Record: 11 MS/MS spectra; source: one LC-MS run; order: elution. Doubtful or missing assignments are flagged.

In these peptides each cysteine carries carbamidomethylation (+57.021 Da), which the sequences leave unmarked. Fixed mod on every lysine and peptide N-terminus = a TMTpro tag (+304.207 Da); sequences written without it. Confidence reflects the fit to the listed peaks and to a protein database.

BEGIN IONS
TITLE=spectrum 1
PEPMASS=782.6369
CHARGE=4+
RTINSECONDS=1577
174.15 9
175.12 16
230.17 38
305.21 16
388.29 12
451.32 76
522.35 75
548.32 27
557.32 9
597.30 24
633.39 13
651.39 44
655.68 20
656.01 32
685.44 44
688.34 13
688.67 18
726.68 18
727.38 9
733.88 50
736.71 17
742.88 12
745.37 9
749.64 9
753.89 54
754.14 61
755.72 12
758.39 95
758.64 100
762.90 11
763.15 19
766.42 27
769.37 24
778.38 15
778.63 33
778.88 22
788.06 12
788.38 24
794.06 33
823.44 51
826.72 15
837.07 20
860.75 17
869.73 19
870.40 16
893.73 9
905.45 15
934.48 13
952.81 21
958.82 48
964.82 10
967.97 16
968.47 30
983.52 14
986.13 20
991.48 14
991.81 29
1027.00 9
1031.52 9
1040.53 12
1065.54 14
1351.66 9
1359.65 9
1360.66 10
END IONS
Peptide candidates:
1. S(ph)SSKDSRPSQAAGDNQGDEAK, probability 35%
2. SS(ph)SKDSRPSQAAGDNQGDEAK, probability 30%
3. SSS(ph)KDSRPSQAAGDNQGDEAK, probability 20%
Precursor neutral mass: 3126.518 Da
Annotated peaks (top candidate): 305.21 is tag ion, 451.32 is y1, 522.35 is y2, 548.32 is b5-H3PO4^2, 597.30 is b5^2, 633.39 is y3-H2O, 651.39 is y3, 688.34 is b14^3, 688.67 is b14^3 M+1, 758.39 is b8-H2O^2, 766.42 is y4, 778.38 is precursor-NH3^4, 778.63 is precursor-NH3^4 M+1, 778.88 is precursor-NH3^4 M+2, 823.44 is y5, 934.48 is y6-NH3, 967.97 is y16^2, 968.47 is y16^2 M+1, 1065.54 is y7

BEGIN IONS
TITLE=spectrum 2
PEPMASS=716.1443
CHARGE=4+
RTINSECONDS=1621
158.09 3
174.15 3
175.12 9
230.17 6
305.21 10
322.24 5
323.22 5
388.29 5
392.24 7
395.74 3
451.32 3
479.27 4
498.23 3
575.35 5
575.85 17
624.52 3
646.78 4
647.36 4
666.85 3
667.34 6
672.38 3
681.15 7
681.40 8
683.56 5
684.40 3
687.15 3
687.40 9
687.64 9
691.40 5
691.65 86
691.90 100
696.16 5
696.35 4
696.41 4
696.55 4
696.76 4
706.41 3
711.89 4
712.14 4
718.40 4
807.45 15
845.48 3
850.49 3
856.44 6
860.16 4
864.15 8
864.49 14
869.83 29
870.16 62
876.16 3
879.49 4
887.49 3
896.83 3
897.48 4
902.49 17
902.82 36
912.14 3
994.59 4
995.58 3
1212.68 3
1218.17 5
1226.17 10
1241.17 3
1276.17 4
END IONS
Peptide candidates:
1. SSPAAKPGSTPSRPSS(ph)AKR, probability 20%
2. SSPAAKPGSTPSRPS(ph)SAKR, probability 20%
3. SSPAAKPGS(ph)TPSRPSSAKR, probability 15%
4. SSPAAKPGSTPS(ph)RPSSAKR, probability 15%
Precursor neutral mass: 2860.548 Da
Annotated peaks (top candidate): 158.09 is y1-NH3, 175.12 is y1, 305.21 is tag ion, 392.24 is b1, 479.27 is b2, 575.85 is b6^2, 647.36 is b4, 687.40 is b9-H2O^2, 691.65 is precursor-H3PO4^4, 691.90 is precursor-H3PO4^4 M+1, 696.41 is b9^2, 711.89 is precursor-NH3^4, 712.14 is precursor-NH3^4 M+1, 718.40 is b5, 807.45 is y13-H3PO4^2, 856.44 is y13^2

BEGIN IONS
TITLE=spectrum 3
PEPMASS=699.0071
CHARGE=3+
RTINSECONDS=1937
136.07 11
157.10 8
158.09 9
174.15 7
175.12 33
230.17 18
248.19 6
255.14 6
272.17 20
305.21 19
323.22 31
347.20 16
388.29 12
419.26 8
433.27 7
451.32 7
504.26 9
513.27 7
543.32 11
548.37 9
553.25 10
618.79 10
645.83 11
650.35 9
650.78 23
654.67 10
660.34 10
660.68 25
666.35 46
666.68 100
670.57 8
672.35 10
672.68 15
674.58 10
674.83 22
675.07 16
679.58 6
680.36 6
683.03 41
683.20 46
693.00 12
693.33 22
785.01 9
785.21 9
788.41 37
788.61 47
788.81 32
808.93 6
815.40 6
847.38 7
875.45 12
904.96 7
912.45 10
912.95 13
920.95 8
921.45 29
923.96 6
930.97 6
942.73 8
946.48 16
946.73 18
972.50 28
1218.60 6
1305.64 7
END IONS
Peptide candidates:
1. RYS(ph)SSGTPSSASPALSR, probability 75%
2. RYSSSGT(ph)PSSASPALSR, probability 5%
Precursor neutral mass: 2093.999 Da
Annotated peaks (top candidate): 136.07 is immonium Y, 158.09 is y1-NH3, 175.12 is y1, 305.21 is tag ion, 347.20 is b3-H3PO4^2, 513.27 is b7-H3PO4^2, 543.32 is y5, 553.25 is b7-H2O^2, 666.35 is precursor-H3PO4^3, 666.68 is precursor-H3PO4^3 M+1, 693.00 is precursor-H2O^3, 693.33 is precursor-NH3^3, 875.45 is y9, 972.50 is y10

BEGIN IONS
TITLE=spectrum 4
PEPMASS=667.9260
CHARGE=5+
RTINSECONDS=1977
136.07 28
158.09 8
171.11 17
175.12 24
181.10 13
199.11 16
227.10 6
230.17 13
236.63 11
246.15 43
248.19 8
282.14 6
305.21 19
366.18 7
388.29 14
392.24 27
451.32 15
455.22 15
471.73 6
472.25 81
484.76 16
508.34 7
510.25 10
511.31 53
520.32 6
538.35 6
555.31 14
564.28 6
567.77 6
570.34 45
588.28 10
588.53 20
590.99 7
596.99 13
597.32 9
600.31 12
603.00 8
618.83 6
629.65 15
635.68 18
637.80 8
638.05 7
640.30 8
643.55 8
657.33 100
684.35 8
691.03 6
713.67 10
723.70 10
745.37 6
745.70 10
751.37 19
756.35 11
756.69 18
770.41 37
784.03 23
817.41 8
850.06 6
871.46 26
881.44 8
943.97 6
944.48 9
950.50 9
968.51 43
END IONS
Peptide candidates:
1. QKSS(ph)PVNNHHS(ph)PGQTPTLGQPEAR, probability 75%
2. QKS(ph)SPVNNHHS(ph)PGQTPTLGQPEAR, probability 10%
3. QKS(ph)S(ph)PVNNHHSPGQTPTLGQPEAR, probability 5%
4. QKSS(ph)PVNNHHSPGQT(ph)PTLGQPEAR, probability 5%
Precursor neutral mass: 3334.594 Da
Annotated peaks (top candidate): 158.09 is y1-NH3, 171.11 is int(LG), 175.12 is y1, 181.10 is int(TP-H2O), 199.11 is int(TP), 227.10 is int(PE), 236.63 is y4^2, 246.15 is y2, 305.21 is tag ion, 455.22 is y4-NH3, 472.25 is y4, 484.76 is y9^2, 511.31 is b4-H3PO4^2, 600.31 is y5, 640.30 is y6-NH3, 657.33 is y6, 713.67 is b13^3, 756.35 is b14^3, 756.69 is b14^3 M+1, 770.41 is y7, 871.46 is y8, 943.97 is b11-H3PO4^2, 944.48 is b11-H3PO4^2 M+1, 950.50 is y9-H2O, 968.51 is y9

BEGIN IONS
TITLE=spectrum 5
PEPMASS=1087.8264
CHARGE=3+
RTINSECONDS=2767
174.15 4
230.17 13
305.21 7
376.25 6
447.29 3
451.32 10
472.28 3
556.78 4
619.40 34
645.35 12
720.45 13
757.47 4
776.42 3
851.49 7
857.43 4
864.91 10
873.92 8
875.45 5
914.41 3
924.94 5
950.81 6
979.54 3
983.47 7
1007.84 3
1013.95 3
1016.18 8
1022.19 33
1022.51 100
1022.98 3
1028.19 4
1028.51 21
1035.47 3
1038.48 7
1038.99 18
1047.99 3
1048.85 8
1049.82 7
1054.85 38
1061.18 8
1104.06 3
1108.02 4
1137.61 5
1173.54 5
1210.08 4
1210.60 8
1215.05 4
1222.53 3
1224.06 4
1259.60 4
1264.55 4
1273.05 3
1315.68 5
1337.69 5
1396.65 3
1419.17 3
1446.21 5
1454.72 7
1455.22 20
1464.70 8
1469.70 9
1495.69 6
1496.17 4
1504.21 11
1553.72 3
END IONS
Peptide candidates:
1. RRAS(ph)WAS(ph)ENGETDAEGTQMTPAK, probability 50%
2. RRAS(ph)WASENGET(ph)DAEGTQMTPAK, probability 35%
Precursor neutral mass: 3260.457 Da
Annotated peaks (top candidate): 305.21 is tag ion, 451.32 is y1, 472.28 is b5-H3PO4^2, 556.78 is b6^2, 619.40 is y3, 720.45 is y4, 757.47 is b4-H3PO4, 851.49 is y5, 979.54 is y6, 1013.95 is b15-H3PO4^2, 1137.61 is y8, 1222.53 is b19-H3PO4^2, 1273.05 is b20-H3PO4^2, 1337.69 is y10

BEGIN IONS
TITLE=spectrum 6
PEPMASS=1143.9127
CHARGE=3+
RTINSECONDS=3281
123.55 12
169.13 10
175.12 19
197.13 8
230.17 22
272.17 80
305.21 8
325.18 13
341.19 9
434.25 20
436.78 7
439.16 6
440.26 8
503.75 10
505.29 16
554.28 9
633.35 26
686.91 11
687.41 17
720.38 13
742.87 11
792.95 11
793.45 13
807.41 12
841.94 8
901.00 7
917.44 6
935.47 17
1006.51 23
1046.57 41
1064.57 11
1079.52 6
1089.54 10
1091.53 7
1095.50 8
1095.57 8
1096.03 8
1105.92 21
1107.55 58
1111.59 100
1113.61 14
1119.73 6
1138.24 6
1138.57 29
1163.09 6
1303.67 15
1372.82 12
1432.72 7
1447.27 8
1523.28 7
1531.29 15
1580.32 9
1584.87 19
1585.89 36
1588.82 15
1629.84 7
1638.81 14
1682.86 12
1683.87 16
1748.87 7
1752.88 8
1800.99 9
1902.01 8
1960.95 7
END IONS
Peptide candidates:
1. EAQSSQATPVQTSQPDSSNIVKVS(ph)PR, probability 99%
Bonds covered: 13 of 25; Precursor neutral mass: 3428.716 Da; Residues the ladder does not order: P9-V10, Q11-Q14, P15-V23
Annotated peaks: 169.13 is int(PV-CO), 175.12 is y1, 197.13 is int(PV), 272.17 is y2, 305.21 is tag ion, 325.18 is int(PVQ), 341.19 is y3-H3PO4, 434.25 is b1, 436.78 is y5-H3PO4^2, 439.16 is y3, 440.26 is y4-H3PO4, 505.29 is b2, 633.35 is b3, 686.91 is y10-H3PO4^2, 687.41 is y10-H3PO4^2 M+1, 720.38 is b4, 792.95 is y12-H3PO4^2, 793.45 is y12-H3PO4^2 M+1, 807.41 is b5, 841.94 is y12^2, 935.47 is b6, 1006.51 is b7, 1064.57 is y17-H3PO4^2, 1089.54 is b8-H2O, 1107.55 is b8, 1138.24 is precursor-NH3^3, 1303.67 is b10, 1372.82 is y10-H3PO4, 1584.87 is y12-H3PO4, 1682.86 is y12, 1683.87 is y12 M+1

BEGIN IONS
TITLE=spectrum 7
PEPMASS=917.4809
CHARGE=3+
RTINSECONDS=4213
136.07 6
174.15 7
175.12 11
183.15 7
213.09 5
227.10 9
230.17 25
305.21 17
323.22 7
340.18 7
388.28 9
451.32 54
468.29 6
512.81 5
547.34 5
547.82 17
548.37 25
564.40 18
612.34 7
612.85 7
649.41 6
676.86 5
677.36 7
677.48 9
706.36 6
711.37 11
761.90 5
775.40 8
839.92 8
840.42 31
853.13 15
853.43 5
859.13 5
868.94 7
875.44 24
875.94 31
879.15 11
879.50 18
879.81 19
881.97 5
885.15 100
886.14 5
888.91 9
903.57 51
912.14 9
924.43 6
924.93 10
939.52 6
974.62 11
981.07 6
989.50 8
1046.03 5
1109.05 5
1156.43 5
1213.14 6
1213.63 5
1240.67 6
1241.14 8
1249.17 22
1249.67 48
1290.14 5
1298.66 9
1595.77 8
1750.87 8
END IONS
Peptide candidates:
1. KNQDEES(ph)QEAPELLK, probability 99%
Bonds covered: 8 of 14; Precursor neutral mass: 2749.421 Da; Residues the ladder does not order: K1-D4, S7-E9, P11-E12
Annotated peaks: 305.21 is tag ion, 340.18 is int(PEL), 451.32 is y1, 547.82 is b4^2, 564.40 is y2, 612.34 is b5^2, 612.85 is b5^2 M+1, 676.86 is b6^2, 677.36 is b6^2 M+1, 677.48 is y3, 711.37 is b7-H3PO4^2, 775.40 is b8-H3PO4^2, 839.92 is b9-H3PO4^2, 875.44 is b10-H3PO4^2, 875.94 is b10-H3PO4^2 M+1, 888.91 is b9^2, 903.57 is y5, 924.43 is b10^2, 924.93 is b10^2 M+1, 974.62 is y6

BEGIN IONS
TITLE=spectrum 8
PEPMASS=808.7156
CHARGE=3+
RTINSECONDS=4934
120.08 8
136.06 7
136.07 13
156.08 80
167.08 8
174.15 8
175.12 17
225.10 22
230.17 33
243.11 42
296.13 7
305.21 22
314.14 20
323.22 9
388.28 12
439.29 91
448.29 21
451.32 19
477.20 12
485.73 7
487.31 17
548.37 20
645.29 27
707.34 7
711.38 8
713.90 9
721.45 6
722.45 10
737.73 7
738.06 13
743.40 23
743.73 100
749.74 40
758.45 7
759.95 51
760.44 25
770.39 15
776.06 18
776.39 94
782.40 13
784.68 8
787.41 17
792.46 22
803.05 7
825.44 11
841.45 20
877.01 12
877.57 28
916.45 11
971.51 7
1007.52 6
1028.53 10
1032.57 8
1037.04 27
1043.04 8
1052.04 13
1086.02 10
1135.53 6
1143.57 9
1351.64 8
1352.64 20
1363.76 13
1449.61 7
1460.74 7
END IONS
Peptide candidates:
1. KAS(ph)PPSGLWS(ph)PAYASH, probability 85%
Bonds covered: 7 of 15; Precursor neutral mass: 2423.125 Da; Residues the ladder does not order: K1-S3, P4-L8, W9-S10, P11-A12
Annotated peaks: 136.07 is immonium Y, 156.08 is y1, 225.10 is y2-H2O, 243.11 is y2, 296.13 is y3-H2O, 305.21 is tag ion, 314.14 is y3, 439.29 is b3-H3PO4^2, 477.20 is y4, 645.29 is y6, 713.90 is b8^2, 776.06 is precursor-H3PO4^3, 841.45 is b10-H3PO4^2, 877.57 is b3-H3PO4, 1351.64 is y13-H3PO4, 1449.61 is y13

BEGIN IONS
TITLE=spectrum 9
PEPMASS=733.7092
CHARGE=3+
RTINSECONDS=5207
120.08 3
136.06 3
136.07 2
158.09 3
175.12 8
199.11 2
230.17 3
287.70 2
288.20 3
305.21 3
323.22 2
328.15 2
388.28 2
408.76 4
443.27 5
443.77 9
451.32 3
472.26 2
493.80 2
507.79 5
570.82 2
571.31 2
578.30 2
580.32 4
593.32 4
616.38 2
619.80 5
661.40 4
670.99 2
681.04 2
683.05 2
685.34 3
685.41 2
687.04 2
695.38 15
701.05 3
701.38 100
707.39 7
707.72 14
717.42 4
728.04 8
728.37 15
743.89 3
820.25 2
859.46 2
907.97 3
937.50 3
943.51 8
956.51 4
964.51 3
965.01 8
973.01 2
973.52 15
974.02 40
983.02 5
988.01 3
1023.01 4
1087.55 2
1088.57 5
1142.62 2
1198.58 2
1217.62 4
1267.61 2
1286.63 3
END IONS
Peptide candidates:
1. LRLES(ph)EGSPETLTNLR, probability 98%
Bonds covered: 8 of 15; Precursor neutral mass: 2198.106 Da; Residues the ladder does not order: L1-R2, L3-E4, S5-E6, G7-S8, P9-E10, L12-N14
Annotated peaks: 158.09 is y1-NH3, 175.12 is y1, 287.70 is b2^2, 288.20 is y2, 305.21 is tag ion, 408.76 is b4^2, 443.27 is b5-H3PO4^2, 472.26 is y8^2, 507.79 is b6-H3PO4^2, 616.38 is y5, 619.80 is b8-H2O^2, 701.05 is precursor-H3PO4^3, 717.42 is y6, 728.04 is precursor-NH3^3, 728.37 is precursor-NH3^3 M+1, 943.51 is y8, 1087.55 is y10, 1198.58 is y11-H2O

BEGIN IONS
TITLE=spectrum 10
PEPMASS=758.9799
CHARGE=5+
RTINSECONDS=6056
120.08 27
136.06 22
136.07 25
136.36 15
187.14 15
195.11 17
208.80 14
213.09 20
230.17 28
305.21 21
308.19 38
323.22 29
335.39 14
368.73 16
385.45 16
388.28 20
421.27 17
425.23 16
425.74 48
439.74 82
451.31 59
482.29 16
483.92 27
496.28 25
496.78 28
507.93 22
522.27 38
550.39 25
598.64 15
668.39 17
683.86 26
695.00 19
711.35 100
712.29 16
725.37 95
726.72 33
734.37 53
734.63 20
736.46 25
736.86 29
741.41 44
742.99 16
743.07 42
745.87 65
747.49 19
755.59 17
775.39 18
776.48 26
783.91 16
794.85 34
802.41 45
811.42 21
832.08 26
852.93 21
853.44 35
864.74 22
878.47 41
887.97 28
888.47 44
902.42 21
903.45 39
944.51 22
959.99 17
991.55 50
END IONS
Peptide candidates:
1. AHLDHIPDYTPPLLTTIS(ph)PEQESDERK, probability 95%
Bonds covered: 12 of 26; Precursor neutral mass: 3789.863 Da; Residues the ladder does not order: A1-D4, P7-Y9, P12-L13, T15-I17, P19-D24, E25-R26
Annotated peaks: 136.07 is immonium Y, 195.11 is int(PP), 213.09 is int(PD), 305.21 is tag ion, 308.19 is int(PPL), 368.73 is y3^2, 421.27 is int(PPLL), 439.74 is b5^2, 451.31 is y1, 496.28 is b6^2, 496.78 is b6^2 M+1, 522.27 is b11^3, 683.86 is b9^2, 711.35 is y9^2, 725.37 is b10-H2O^2, 734.37 is b10^2, 736.46 is y3, 741.41 is b4, 745.87 is y10-H3PO4^2, 775.39 is y17^3, 794.85 is y10^2, 802.41 is y11-H3PO4^2, 852.93 is y12-H3PO4^2, 853.44 is y12-H3PO4^2 M+1, 878.47 is b5, 887.97 is b13^2, 888.47 is b13^2 M+1, 903.45 is y13-H3PO4^2, 944.51 is b14^2, 959.99 is y14-H3PO4^2, 991.55 is b6

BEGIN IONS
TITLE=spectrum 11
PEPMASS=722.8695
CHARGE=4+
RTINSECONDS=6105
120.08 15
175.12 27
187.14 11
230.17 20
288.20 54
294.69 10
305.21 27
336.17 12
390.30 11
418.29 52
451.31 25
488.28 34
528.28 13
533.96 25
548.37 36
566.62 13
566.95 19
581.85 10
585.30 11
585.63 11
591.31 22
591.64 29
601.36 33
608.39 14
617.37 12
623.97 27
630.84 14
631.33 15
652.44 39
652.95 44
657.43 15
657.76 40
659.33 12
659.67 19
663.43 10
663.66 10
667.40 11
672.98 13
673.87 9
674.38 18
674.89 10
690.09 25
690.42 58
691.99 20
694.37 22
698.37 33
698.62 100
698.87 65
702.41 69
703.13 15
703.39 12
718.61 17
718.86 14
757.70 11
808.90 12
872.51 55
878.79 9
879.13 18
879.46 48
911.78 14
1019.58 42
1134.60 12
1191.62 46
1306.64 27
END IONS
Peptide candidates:
1. NS(ph)LKEANHDGDFGITLAELR, probability 99%
Bonds covered: 12 of 19; Precursor neutral mass: 2887.449 Da; Residues the ladder does not order: N1-E5, A6-H8, A17-E18
Annotated peaks: 120.08 is immonium F, 175.12 is y1, 288.20 is y2, 305.21 is tag ion, 488.28 is y4, 528.28 is b8^3, 566.62 is b9^3, 566.95 is b9^3 M+1, 581.85 is b5-H3PO4^2, 585.63 is b10^3, 601.36 is y5, 617.37 is b6-H3PO4^2, 623.97 is b11^3, 630.84 is b5^2, 672.98 is b12^3, 691.99 is b13^3, 698.37 is precursor-H3PO4^4, 698.62 is precursor-H3PO4^4 M+1, 698.87 is precursor-H3PO4^4 M+2, 702.41 is y6, 718.61 is precursor-NH3^4, 718.86 is precursor-NH3^4 M+1, 872.51 is y8, 1019.58 is y9, 1134.60 is y10, 1191.62 is y11, 1306.64 is y12

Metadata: Species listed for the study: Homo sapiens and Bos taurus. Tryptic digests labelled with TMTpro, quenched/treated with Tris, hydroxylamine or methylamine (or methanol, ammonium hydroxide for protein mix, 3 h); channels pooled and phosphopeptides enriched with magnetic Zr IMAC beads; LC-MS/MS on Orbitrap Ascend. The sample: strain: Expi293; material: cell line tryptic peptides; treatment: pooled quench conditions; extract: phosphopeptide enriched (Zr IMAC); pooled channels: Tris, hydroxylamine, methylamine quench. Digestion of the proteins employed trypsin. Fragmentation by HCD; spectra measured on Orbitrap Ascend.